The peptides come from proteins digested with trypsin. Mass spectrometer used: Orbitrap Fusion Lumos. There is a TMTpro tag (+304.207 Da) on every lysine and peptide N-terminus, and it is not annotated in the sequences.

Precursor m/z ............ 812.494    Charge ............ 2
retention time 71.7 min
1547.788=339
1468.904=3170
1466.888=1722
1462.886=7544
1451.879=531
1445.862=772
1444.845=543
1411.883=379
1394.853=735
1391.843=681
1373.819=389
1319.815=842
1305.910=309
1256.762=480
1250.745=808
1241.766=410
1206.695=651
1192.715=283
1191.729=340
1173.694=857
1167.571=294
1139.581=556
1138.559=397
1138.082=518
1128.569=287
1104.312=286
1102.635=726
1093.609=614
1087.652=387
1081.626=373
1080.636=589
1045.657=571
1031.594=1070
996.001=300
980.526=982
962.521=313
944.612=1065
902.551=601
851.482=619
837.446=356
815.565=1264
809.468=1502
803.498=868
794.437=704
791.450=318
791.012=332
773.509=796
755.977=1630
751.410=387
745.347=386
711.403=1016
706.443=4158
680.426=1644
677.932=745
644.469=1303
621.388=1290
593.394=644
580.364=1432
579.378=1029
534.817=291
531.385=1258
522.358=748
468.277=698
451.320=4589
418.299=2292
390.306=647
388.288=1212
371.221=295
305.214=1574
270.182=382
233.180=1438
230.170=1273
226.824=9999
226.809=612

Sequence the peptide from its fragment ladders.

Precursor m/z 812.494, charge 2+, neutral mass 1622.973 Da.

y ions, from the C-terminus, starting at water plus a proton (19.018):
y1 451.320: +432.302 = K(+304.21)
y2 522.358: +71.038 = A
y3 593.394: +71.036 = A
y5 851.482: +258.088 = perhaps E + E
y6 980.526: +129.044 = E
y7 1093.609: +113.083 = L/I
y8 1206.695: +113.086 = L/I
Difference between MH+ and the last y ion: 417.29 = L/I with the terminal +304.21

b series, read from the N-terminus, beginning at a proton (1.007):
b1 418.299: +417.292 = L/I with the terminal +304.21
b2 531.385: +113.086 = L/I
b3 644.469: +113.084 = L/I
b4 773.509: +129.040 = E
b5 902.551: +129.042 = E
b6 1031.594: +129.043 = E
b7 1102.635: +71.041 = A
What remains between the final b ion and the whole peptide (MH+, less water)? 503.34 = maybe A + K(+304.21); order not shown

The spectrum is assigned to LLIEEEAAK, calculated mass 1622.974 Da. Telling L from I takes more than these masses.

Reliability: 99%
Fragment assignments:
mz,ion
451.320,y1
418.299,b1
305.214,cleaved tag
644.469,b3
531.385,b2
1031.594,b6
980.526,y6
803.498,precursor-H2O 2+
773.509,b4
522.358,y2
1102.635,b7
1206.695,y8
390.306,a1
593.394,y3
851.482,y5
1093.609,y7
902.551,b5
962.521,y6-H2O